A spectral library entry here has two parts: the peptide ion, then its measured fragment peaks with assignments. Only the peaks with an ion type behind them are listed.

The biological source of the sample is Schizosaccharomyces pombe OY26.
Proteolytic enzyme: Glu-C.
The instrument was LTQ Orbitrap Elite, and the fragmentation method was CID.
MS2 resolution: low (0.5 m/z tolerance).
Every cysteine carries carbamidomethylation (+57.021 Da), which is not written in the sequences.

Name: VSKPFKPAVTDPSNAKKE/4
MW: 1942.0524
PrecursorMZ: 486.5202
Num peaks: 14
276.2 41 y2
315.2 21 b3
378.4 106 y7-18^2+
387.4 999 y11^3+ or y7^2+
419.7 158 y12^3+
589.4 82 y5
590.4 37 y5 13C
628.8 130 y12^2+
676.4 43 y6
687.5 66 b6
688.5 37 b6 13C
773.5 70 y7
774.5 38 y7 13C
815.3 91 y15^2+
Confidence: 0.99

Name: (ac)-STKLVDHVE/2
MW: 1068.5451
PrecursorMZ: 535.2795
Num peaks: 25
231.0 120 b2
247.1 100 y2
341.2 54 b3-18
384.1 113 y3
412.3 999 b7^2+
454.2 128 b4-18
461.9 179 b8^2+ or y8-18^2+
470.9 183 y8^2+
472.3 91 b4
481.2 40 y4-18
499.2 196 y4
500.1 57 y4 13C
553.3 34 b5-18
571.3 71 b5
598.3 238 y5
668.3 43 b6-18
686.3 342 b6
687.3 98 b6 13C
693.3 39 y6-18
711.3 346 y6
712.3 114 y6 13C
805.3 86 b7-18
823.4 415 b7
824.3 152 b7 13C
839.4 38 y7
Confidence: 0.99

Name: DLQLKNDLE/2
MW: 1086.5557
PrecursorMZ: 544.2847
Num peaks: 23
211.1 180 b2-18
229.1 172 b2
261.2 89 y2
339.3 59 b3-18
340.2 347 b3-17
357.2 339 b3
414.3 169 b7^2+
430.4 365 y7^2+
490.3 65 y4
618.4 664 y5
619.4 176 y5 13C
712.5 90 b6
731.5 754 y6
732.4 167 y6 13C
810.4 62 b7-17
827.5 390 b7
828.4 120 b7 13C
842.5 84 y7-17
859.5 285 y7
860.5 92 y7 13C
923.5 112 b8-17
940.5 999 b8
941.5 467 b8 13C
Confidence: 0.99

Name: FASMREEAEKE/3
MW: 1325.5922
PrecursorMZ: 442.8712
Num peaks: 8
191.0 72 a2
219.0 64 b2
358.6 22 y6-18^2+
511.6 43 y8^2+
545.9 68 y9-18^2+
554.9 999 y9^2+
581.4 139 b10-18^2+ or y10-18^2+
590.4 250 y10^2+ or b10^2+
Confidence: 0.99